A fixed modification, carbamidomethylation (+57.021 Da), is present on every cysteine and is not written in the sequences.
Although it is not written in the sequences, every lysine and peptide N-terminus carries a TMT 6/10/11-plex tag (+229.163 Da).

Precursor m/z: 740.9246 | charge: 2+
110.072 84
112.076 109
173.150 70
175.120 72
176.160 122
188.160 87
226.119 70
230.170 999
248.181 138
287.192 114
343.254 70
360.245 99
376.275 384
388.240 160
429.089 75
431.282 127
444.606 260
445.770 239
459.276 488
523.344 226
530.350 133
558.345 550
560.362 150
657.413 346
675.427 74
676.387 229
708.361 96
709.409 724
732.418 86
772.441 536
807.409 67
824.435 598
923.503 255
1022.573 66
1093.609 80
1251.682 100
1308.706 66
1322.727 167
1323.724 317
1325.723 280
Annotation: y1 +K = 376.275 | y6 = 923.503 | b1 +I = 343.254 | b3 +QS = 558.345 | a3 = 530.350 | parent-NH3++ = 732.418 | tag ion = 230.170
Rank 1: IQSSESFPK
Estimated probability: 0.50
Lower-ranked matches: GRGRGATGGHIGR 0.05
Measured neutral mass: 1479.835 Da

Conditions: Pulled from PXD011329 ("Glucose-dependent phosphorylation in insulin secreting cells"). The sample was sourced from Rattus norvegicus. The sample: strain: INS-1E; material: cell lysate; medium: Krebs-Ringer bicarbonate HEPES buffer; multiplexed conditions: high glucose 16.7 mM and low glucose 2.5 mM at 5, 30 and 60 min. For digestion, trypsin was used. Note that the instrument was LTQ Orbitrap Elite.